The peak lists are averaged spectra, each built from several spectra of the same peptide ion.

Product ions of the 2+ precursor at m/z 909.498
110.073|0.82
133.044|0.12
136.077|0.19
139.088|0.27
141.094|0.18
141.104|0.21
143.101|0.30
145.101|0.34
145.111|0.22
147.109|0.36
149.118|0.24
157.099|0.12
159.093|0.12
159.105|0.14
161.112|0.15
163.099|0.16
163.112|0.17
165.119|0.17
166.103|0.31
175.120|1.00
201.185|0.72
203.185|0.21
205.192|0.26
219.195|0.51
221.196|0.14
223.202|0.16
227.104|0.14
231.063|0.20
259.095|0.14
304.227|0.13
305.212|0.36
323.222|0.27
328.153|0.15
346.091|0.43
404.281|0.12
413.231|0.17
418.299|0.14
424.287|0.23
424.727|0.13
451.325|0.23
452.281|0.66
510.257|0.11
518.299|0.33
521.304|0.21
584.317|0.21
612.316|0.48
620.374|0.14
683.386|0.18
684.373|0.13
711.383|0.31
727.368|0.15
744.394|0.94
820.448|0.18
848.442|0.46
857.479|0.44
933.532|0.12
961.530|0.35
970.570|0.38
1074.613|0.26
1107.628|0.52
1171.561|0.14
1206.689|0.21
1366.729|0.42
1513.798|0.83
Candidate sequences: {"(+304.21)-FC(+57.02)VHLIPETLER": "99%"}
Modified residues: an iTRAQ 8-plex tag on the N-terminus and carbamidomethylation on C2
Formula: C75[13C]7H132N21[15N]O22S
Theoretical neutral mass: 1816.9812 Da
Cleavages seen: 8 of 11
What each peak is:
- 175.12: y1
- 744.39: y6
- 110.07: H immonium
- 452.28: b1
- 1107.63: y9
- 612.32: b2
- 848.44: b4
- 857.48: y7
- 1366.73: y11
- 970.57: y8
- 305.21: whole tag
- 961.53: b5
- 518.30: y4
- 711.38: b3
- 1074.61: b6
- 424.29: a1
- 1206.69: y10
- 584.32: a2
- 820.45: a4
- 683.39: a3
- 727.37: y6-NH3
- 328.15: int(PET)
- 227.10: int(PE)
- 133.04: C(cam) immonium
- 933.53: a5
- 510.26: int(C(+57.02)VHL)

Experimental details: organism=Escherichia coli. The fragmentation method was HCD.